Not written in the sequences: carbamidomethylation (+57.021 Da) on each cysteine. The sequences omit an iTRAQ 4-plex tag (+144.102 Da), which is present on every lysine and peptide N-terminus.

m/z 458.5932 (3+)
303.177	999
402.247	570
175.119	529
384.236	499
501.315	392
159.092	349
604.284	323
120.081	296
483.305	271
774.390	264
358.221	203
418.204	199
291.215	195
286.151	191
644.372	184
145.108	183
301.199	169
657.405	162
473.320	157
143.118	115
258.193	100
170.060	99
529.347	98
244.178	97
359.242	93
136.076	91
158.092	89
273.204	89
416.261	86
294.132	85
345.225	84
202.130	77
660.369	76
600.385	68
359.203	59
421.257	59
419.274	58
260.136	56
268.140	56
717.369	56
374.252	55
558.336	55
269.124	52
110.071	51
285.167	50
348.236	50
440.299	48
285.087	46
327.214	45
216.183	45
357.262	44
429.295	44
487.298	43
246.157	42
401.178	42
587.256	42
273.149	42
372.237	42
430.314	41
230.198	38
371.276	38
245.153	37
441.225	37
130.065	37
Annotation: 145.108 cleaved tag; 158.092 y1-NH3; 159.092 immonium W; 175.119 y1; 202.130 b1; 273.204 a2; 285.167 y2-H2O; 286.151 y2-NH3; 294.132 y4-NH3^2; 301.199 b2; 303.177 y2; 374.252 a3; 384.236 b3-H2O; 401.178 y3-NH3; 402.247 b3; 418.204 y3; 473.320 a4; 483.305 b4-H2O; 501.315 b4; 587.256 y4-NH3; 600.385 b5; 604.284 y4; 657.405 b6; 717.369 y5; 774.390 y6
Candidate sequences:
1) GVTVVGLWDQR | firm
PTMs: only the fixed ones
Precursor error: -0.5 ppm
Cleavages seen: 10 of 10
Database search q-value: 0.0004
Protein match: Nuclear pore membrane glycoprotein 210-like (Nup210l, Q9D2F7)
Protein positions: 1452-1462
Organism: Mus musculus
Neutral mass: 1372.758 Da

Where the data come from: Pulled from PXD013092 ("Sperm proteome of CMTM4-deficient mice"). organism=Mus musculus. Conditions of this sample: material: sperm; itraq mix: Cmtm4 knockout and wild type. Peptides were generated by digestion with trypsin. Note that the instrument was Q Exactive.